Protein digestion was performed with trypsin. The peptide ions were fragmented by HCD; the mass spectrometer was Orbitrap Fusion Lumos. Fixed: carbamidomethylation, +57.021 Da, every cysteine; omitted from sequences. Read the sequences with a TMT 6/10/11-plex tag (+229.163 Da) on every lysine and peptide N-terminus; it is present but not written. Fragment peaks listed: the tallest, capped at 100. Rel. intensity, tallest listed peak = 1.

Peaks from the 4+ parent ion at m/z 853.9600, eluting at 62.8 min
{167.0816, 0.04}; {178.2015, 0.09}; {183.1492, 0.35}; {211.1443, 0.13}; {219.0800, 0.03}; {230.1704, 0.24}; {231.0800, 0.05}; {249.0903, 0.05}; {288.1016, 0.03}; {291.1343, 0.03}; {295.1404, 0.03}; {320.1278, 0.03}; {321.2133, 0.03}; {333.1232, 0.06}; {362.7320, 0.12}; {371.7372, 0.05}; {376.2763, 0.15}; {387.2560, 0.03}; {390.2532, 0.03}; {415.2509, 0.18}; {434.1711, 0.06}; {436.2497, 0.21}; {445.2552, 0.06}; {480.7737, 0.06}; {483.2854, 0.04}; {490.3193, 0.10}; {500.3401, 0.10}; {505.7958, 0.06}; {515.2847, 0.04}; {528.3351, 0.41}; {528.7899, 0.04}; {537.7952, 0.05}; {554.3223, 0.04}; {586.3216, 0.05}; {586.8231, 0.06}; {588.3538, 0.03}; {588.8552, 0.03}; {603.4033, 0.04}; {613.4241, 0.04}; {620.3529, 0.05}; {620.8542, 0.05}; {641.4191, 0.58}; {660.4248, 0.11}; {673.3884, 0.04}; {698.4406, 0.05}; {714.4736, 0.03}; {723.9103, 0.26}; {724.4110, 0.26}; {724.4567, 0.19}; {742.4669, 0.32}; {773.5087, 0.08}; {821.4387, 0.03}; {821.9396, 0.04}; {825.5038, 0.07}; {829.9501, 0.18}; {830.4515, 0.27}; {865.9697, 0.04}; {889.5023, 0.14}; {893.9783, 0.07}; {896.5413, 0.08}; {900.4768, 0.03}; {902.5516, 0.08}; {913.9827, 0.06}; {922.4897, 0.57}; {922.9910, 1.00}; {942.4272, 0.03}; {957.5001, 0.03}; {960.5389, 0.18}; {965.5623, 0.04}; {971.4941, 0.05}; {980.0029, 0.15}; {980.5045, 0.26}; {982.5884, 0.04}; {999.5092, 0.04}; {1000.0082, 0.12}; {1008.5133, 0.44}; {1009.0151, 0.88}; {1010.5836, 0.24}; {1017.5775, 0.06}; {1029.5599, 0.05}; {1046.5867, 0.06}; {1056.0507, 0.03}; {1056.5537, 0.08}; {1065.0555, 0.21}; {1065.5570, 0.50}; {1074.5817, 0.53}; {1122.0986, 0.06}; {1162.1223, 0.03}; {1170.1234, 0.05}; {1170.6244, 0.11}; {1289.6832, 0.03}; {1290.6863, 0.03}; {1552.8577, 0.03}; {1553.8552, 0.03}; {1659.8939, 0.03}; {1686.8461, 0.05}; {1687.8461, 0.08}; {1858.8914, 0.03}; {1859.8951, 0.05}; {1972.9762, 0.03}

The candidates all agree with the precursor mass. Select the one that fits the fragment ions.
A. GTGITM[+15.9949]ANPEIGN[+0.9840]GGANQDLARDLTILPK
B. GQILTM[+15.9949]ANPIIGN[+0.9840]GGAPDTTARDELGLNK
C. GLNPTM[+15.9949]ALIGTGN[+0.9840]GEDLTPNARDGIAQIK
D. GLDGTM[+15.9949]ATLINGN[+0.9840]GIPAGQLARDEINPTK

Best fit: B

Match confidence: high, 98%
Marked peaks: 376.2763 (y1 +K), 490.3193 (y2 +N), 603.4033 (y3 +L), 660.4248 (y4 +G), 773.5087 (y5 +L), 387.2560 (y5++), 902.5516 (y6 +E), 1017.5775 (y7 +D), 673.3884 (y10++ +TAR), 723.9103 (y11++ +T), 829.9501 (y13++ +PD), 893.9783 (y15++ +GA), 922.4897 (y16++ +G), 980.0029 (y17++ +N[+0.9840]), 1008.5133 (y18++ +G), 1065.0555 (y19++ +I), 1170.1234 (y21++ +PI), 415.2509 (b2 +GQ), 528.3351 (b3 +I), 641.4191 (b4 +L), 742.4669 (b5 +T), 889.5023 (b6 +M[+15.9949]), 960.5389 (b7 +A), 1074.5817 (b8 +N), 821.4387 (y13-NH3++), 913.9827 (y16-NH3++), 971.4941 (y17-NH3++), 999.5092 (y18-H2O++), 1000.0082 (y18-NH3++), 1056.0507 (y19-H2O++), 724.4567 (b5-H2O), 825.5038 (b6-CH4SO), 896.5413 (b7-CH4SO), 1010.5836 (b8-CH4SO), 500.3401 (a3), 613.4241 (a4), 714.4736 (a5), 1046.5867 (a8), 183.1492 (int(PI-CO)), 211.1443 (int(PI)), 219.0800 (int(M[+15.9949]A)), 231.0800 (int(TM[+15.9949]-H2O)), 249.0903 (int(TM[+15.9949])), 320.1278 (int(TM[+15.9949]A)), 333.1232 (int(M[+15.9949]AN)), 434.1711 (int(TM[+15.9949]AN)), 230.1704 (cleaved tag), 724.4110 (y11++ M+1), 821.9396 (y13-NH3++ M+1), 830.4515 (y13++ M+1), 922.9910 (y16++ M+1), 980.5045 (y17++ M+1), 1009.0151 (y18++ M+1), 1065.5570 (y19++ M+1), 1170.6244 (y21++ M+1)